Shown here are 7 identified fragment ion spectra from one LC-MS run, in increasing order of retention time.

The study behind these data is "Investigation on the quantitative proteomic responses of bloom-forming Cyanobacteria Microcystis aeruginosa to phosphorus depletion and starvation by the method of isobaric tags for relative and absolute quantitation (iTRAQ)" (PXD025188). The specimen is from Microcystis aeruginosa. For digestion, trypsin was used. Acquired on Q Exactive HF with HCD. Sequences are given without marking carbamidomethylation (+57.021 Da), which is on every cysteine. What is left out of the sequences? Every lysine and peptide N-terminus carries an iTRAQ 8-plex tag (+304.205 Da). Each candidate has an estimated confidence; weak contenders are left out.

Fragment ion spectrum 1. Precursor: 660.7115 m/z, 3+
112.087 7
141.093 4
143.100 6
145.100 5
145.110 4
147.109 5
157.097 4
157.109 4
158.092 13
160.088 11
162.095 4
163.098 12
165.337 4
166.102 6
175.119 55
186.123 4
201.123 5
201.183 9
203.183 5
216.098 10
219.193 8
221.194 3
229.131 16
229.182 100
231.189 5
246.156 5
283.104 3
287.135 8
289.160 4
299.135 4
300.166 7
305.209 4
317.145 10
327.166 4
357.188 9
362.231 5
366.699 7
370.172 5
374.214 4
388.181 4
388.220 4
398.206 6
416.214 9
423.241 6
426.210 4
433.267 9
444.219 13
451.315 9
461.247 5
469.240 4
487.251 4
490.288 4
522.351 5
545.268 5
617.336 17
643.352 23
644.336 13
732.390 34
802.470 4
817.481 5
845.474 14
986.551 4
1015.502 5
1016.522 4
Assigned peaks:
mz,ion
451.315,y1 +K
522.351,y2 +A
362.231,b1 +G
433.267,b2 +A
490.288,b3 +G
732.390,b5 +QN
845.474,b6 +I
817.481,a6
305.209,tag ion
Top candidate: GAGQNIIPSSTGAAK
P(correct): 90%

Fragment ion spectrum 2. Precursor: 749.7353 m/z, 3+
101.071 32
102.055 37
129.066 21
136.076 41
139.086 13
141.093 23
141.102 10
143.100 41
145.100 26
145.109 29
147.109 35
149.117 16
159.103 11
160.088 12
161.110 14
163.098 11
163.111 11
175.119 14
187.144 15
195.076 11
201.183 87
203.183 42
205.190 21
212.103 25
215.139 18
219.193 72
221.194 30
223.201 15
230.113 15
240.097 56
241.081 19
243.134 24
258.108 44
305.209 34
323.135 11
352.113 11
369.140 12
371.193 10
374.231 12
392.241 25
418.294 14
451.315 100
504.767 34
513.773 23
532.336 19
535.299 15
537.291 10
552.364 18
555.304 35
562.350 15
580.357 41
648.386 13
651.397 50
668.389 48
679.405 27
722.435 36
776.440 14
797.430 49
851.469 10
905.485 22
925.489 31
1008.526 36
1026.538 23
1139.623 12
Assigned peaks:
mz,ion
451.315,y1 +K
580.357,y2 +E
651.397,y3 +A
722.435,y4 +A
851.469,y5 +E
392.241,b1 +S
555.304,b2 +Y
668.389,b3 +L
797.430,b4 +E
925.489,b5 +Q
1026.538,b6 +T
1139.623,b7 +L
562.350,y2-H2O
537.291,b2-H2O
1008.526,b6-H2O
371.193,int. LEQ
101.071,immonium Q
102.055,immonium E
136.076,immonium Y
305.209,tag ion
Top candidate: SYLEQTLEQEAAEK
P(correct): 99%

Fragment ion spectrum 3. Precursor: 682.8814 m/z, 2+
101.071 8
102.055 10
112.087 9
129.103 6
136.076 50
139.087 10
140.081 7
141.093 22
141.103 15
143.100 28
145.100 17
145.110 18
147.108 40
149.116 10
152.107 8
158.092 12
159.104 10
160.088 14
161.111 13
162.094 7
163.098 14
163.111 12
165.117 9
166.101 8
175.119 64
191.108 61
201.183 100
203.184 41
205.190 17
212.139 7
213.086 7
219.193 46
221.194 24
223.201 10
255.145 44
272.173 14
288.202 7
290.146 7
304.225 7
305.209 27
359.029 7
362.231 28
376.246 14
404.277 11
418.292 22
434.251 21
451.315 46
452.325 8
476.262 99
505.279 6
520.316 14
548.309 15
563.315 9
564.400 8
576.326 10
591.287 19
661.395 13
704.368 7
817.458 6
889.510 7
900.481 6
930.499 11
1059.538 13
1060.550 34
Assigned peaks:
mz,ion
175.119,y1 +R
272.173,y2 +P
476.262,y4 +GF
591.287,y5 +D
704.368,y6 +L
817.458,y7 +I
362.231,b1 +G
548.309,b2 +W
661.395,b3 +I
889.510,b5 +LD
158.092,y1-NH3
255.145,y2-NH3
520.316,a2
112.087,immonium R-NH3
Top candidate: GWILDGFPR
P(correct): 99%

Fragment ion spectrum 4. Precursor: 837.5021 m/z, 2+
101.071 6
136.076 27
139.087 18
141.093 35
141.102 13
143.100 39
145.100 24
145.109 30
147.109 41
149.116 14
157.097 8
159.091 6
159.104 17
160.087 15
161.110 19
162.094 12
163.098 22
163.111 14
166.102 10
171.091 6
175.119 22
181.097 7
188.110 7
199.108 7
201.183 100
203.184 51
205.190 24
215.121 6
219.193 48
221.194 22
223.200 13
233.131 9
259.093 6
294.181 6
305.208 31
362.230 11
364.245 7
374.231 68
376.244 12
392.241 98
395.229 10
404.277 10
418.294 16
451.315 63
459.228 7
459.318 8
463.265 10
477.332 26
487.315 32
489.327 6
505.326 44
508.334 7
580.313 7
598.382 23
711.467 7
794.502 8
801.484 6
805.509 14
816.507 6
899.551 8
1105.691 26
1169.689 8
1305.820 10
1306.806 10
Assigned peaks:
mz,ion
451.315,y1 +K
598.382,y2 +F
711.467,y3 +I
1169.689,y7
392.241,b1 +S
505.326,b2 +I
816.507,b5 +PTL
794.502,y4-CH4SO
1105.691,y7-CH4SO
487.315,b2-H2O
364.245,a1
477.332,a2
805.509,parent-CH4SO(2+)
305.208,tag ion
Top candidate: SIPTLM[Oxidation]IFK
P(correct): 90%

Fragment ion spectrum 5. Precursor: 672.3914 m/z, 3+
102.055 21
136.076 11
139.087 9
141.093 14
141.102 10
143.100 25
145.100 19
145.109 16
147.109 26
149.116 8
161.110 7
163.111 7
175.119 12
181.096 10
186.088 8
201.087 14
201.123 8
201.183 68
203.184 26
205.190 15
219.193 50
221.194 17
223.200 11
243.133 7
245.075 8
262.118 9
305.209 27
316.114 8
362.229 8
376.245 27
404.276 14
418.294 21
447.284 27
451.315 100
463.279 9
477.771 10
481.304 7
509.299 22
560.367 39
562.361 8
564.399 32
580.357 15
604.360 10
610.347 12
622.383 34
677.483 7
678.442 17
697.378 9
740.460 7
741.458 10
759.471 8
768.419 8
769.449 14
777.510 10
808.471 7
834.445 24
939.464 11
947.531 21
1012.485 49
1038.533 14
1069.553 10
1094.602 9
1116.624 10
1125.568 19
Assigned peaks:
mz,ion
451.315,y1 +K
564.399,y2 +L
678.442,y3 +N
777.510,y4 +V
376.245,b1 +A
463.279,b2 +S
610.347,b3 +F
697.378,b4 +S
768.419,b5 +A
1012.485,b7 +ED
1125.568,b8 +L
316.114,int. AED
102.055,immonium E
305.209,tag ion
Top candidate: ASFSAEDLLVNLK
P(correct): 99%

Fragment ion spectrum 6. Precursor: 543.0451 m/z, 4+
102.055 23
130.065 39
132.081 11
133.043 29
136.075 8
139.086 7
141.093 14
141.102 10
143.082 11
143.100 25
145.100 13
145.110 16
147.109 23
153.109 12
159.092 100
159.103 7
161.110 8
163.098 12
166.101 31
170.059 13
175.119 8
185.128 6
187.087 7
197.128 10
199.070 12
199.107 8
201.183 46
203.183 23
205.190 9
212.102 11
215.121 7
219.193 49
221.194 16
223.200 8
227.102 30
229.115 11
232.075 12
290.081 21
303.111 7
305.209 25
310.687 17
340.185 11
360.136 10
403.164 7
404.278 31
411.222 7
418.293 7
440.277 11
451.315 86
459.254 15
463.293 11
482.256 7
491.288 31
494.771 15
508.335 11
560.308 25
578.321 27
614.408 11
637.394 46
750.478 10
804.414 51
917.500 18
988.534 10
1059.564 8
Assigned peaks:
mz,ion
451.315,y1 +K
637.394,y2 +W
750.478,y3 +L
491.288,b1 +W
578.321,b2 +S
804.414,b4 +PE
917.500,b5 +L
988.534,b6 +A
1059.564,b7 +A
310.687,y2-NH3(2+)
560.308,b2-H2O
463.293,a1
303.111,int. AAC
340.185,int. PEL
403.164,int. CEL
411.222,int. PELA
482.256,int. PELAA
102.055,immonium E
133.043,immonium C(cam)
159.092,immonium W
305.209,tag ion
Top candidate: WSPELAAACELWK
P(correct): 99%

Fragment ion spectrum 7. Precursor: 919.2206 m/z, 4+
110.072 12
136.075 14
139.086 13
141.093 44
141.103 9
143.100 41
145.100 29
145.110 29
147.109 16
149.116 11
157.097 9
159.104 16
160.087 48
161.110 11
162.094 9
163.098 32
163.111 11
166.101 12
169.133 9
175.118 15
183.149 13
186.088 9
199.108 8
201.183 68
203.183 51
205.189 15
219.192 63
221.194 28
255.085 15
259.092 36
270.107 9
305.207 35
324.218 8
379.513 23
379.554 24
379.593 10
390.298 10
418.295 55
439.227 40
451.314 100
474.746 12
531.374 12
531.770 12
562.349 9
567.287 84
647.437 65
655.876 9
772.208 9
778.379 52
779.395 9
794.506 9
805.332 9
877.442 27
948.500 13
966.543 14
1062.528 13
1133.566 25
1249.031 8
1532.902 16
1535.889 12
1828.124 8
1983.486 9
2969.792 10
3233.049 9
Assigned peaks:
mz,ion
451.314,y1 +K
647.437,y3 +PV
324.218,y3(2+)
794.506,y4 +F
966.543,y6 +GD
778.379,b5
877.442,b6 +V
948.500,b7 +A
1062.528,b8 +N
1133.566,b9 +A
305.207,tag ion
Top candidate: AEASDVANAIIDGTDAVM[Oxidation]LSGESAVGDFPVK
P(correct): 90%